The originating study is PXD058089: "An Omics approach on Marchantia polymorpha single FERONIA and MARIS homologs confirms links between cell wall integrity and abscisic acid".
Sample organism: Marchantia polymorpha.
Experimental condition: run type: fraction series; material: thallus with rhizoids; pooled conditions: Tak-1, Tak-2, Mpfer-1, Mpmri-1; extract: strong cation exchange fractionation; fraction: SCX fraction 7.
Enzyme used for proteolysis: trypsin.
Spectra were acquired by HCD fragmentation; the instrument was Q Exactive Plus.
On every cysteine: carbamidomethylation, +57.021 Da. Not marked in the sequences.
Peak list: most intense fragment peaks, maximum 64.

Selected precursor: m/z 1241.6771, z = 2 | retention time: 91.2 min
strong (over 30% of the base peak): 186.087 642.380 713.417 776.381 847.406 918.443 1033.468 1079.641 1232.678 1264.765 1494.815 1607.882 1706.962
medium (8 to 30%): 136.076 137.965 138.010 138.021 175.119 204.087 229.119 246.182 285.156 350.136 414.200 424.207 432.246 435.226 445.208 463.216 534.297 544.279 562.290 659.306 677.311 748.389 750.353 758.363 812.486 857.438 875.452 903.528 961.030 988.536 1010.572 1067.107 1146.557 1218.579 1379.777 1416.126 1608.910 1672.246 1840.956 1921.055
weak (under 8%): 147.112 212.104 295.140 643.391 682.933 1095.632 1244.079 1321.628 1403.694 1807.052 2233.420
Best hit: EYGLVDVVIDDGKPGLVAPLGEVK, very high
Formula: C113H184N26O36 | Bond coverage: 17 of 23 | Order taken from the database: E1-Y2, G12-K13, P14-L16, P19-L20, G21-E22
Interpreted peaks: y1 (147.112) | y2 (246.182) | y4 (432.246) | y6 (642.380) | y7 (713.417) | y8 (812.486) | y11 (1079.641) | y13 (1264.765) | y14 (1379.777) | y15 (1494.815) | y16 (1607.882) | y17 (1706.962) | y18++ (903.528) | y19 (1921.055) | y19++ (961.030) | y20++ (1010.572) | y21++ (1067.107) | y22++ (1095.632) | b3 (350.136) | b4 (463.216) | b5 (562.290) | b6 (677.311) | b7 (776.381) | b8 (875.452) | b9 (988.536) | b11 (1218.579) | b13 (1403.694) | b18 (1840.956) | b4-H2O (445.208) | b5-H2O (544.279) | b6-H2O (659.306) | b7-H2O (758.363) | b8-H2O (857.438) | a7 (748.389) | parent-H2O++ (1232.678) | int. ID (229.119) | immonium Y (136.076)